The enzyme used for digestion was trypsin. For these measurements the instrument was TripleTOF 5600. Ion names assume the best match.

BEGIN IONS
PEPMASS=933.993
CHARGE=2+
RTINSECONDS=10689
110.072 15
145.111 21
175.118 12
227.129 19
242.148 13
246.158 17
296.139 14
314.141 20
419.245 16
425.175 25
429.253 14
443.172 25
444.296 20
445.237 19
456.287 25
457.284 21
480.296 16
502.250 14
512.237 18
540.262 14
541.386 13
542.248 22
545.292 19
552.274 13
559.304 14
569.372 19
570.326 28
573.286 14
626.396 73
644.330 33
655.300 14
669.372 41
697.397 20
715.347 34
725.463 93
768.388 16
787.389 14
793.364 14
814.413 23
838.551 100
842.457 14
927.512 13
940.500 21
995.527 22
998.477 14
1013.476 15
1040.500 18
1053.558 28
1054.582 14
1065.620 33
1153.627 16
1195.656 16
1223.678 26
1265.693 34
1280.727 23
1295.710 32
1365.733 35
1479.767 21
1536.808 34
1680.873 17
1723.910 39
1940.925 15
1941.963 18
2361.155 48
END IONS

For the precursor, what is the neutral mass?
First m/z − 1.00728, then × 2: 1865.971 Da.

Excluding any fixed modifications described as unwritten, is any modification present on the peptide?
Yes, the peptide has an iTRAQ 4-plex tag on the N-terminus.

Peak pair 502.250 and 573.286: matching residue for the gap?
Delta = 71.036; match: alanine (A) (residue mass 71.037).

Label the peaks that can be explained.
mz,ion
175.118,y1 +R
246.158,y2 +A
669.372,y5 +FLY
940.500,y8 +VGD
1053.558,y9 +L
1223.678,y11 +AV
1365.733,y13 +AA
1479.767,y14 +N
1536.808,y15 +G
502.250,b3 +(+144.10)-WGN
573.286,b4 +A
644.330,b5 +A
715.347,b6 +A
814.413,b7 +V
927.512,b8 +L
545.292,a4
242.148,internal AAV

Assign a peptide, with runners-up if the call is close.
* (+144.10)-WGNAAAVLVGDFLYAR, probability 99%

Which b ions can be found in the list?
b3, b4, b5, b6, b7 and b8.

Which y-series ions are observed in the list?
y1, y2, y5, y8, y9, y11, y13, y14 and y15.

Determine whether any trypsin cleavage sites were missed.
Zero missed sites.

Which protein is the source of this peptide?
Octaprenyl diphosphate synthase (A4H96_14865, A0A179B6J5), residues 103 to 118 (not unique: other genes encoding it, 1).